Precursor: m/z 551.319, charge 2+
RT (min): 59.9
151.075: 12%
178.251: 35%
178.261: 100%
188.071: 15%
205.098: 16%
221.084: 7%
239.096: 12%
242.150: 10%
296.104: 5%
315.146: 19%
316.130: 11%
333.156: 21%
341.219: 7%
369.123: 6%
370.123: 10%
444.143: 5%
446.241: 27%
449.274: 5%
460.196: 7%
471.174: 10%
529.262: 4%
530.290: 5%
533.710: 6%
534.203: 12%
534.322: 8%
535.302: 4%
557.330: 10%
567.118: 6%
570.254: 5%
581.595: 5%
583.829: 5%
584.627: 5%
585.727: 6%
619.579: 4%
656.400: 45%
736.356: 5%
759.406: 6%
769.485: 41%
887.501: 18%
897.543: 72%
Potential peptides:
1) ITKDVVLQW (confidence 0.99)
Modified residues: none
Elemental formula: C52H84N12O14
Monoisotopic mass: 1100.6230 Da
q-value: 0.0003
Precursor neutral mass: 1100.623 Da
Peak identities: 205.098 is y(1)+, 242.150 is LQ internal, 315.146 is y(2)-H2O+, 316.130 is y(2)-NH3+, 333.156 is y(2)+, 341.219 is VLQ internal, 446.241 is y(3)+, 449.274 is b(8)++, 557.330 is b(5)+, 656.400 is b(6)+, 759.406 is y(6)+, 769.485 is b(7)+, 887.501 is y(7)+, 897.543 is b(8)+

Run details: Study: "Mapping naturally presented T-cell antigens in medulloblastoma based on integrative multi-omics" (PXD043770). The sample was obtained from Homo sapiens. The peptides were analyzed without enzymatic digestion. Spectra were recorded on Orbitrap Fusion Lumos using CID fragmentation.